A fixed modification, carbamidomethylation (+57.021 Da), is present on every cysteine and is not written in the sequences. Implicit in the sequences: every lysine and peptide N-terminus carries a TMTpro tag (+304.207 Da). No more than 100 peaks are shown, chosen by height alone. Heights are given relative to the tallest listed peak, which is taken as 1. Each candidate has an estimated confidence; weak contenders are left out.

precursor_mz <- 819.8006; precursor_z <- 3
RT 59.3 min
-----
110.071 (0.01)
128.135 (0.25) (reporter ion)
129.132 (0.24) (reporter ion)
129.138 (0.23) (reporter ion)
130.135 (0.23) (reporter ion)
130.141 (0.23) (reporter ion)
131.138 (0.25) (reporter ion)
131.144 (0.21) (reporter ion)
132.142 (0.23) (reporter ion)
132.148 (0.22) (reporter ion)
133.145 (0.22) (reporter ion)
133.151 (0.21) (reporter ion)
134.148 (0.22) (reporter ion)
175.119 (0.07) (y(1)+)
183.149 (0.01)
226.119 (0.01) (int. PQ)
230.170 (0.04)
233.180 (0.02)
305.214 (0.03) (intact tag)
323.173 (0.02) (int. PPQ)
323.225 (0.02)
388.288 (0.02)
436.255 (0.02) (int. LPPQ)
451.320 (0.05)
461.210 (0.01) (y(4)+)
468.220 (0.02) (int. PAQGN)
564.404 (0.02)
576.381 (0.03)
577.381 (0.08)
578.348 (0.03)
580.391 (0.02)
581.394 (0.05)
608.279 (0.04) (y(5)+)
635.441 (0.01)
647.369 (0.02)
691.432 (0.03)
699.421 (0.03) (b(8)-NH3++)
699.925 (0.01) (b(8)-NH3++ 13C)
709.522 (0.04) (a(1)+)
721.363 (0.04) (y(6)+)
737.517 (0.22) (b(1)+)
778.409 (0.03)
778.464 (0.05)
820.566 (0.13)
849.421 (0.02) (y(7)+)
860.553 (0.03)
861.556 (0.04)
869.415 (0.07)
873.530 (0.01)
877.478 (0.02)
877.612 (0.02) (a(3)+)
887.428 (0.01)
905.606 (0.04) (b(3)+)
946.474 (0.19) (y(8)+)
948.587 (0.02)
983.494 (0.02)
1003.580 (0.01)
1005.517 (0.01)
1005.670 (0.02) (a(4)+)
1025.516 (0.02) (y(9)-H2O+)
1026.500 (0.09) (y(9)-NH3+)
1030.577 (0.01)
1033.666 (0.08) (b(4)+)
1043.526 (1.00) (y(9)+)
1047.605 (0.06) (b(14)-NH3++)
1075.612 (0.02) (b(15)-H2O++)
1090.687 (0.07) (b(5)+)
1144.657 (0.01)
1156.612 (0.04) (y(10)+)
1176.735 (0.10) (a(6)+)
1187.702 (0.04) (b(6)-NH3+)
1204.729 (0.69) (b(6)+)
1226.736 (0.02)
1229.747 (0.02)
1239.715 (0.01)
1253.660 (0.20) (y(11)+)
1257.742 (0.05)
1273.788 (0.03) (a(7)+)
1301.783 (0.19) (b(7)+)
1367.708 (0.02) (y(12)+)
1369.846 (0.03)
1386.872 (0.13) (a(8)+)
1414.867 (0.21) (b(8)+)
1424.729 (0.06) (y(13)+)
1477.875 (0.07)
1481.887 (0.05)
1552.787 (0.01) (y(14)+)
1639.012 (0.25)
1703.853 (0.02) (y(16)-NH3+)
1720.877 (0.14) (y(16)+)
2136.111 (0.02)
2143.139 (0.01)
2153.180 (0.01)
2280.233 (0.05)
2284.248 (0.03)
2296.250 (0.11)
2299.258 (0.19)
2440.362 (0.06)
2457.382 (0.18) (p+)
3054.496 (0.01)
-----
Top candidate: KPAQGNPLPPQIFNGDR (0.99)
Mods: only the fixed ones; Calculated monoisotopic mass: 2456.3785 Da; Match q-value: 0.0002; Source protein: SH3 domain binding glutamate-rich protein like 2 (Sh3bgrl2, A0ABK0LV52); Location: 58-74; Residues whose order the peaks leave open: P2-A3, N14-D16

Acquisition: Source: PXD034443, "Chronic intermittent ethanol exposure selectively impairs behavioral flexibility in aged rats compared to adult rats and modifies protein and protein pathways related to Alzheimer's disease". The sample was sourced from Rattus norvegicus. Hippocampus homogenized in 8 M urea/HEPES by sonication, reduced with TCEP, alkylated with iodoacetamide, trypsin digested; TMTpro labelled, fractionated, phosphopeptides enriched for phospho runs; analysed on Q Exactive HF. Peptides were generated by digestion with trypsin. The data come from Q Exactive HF.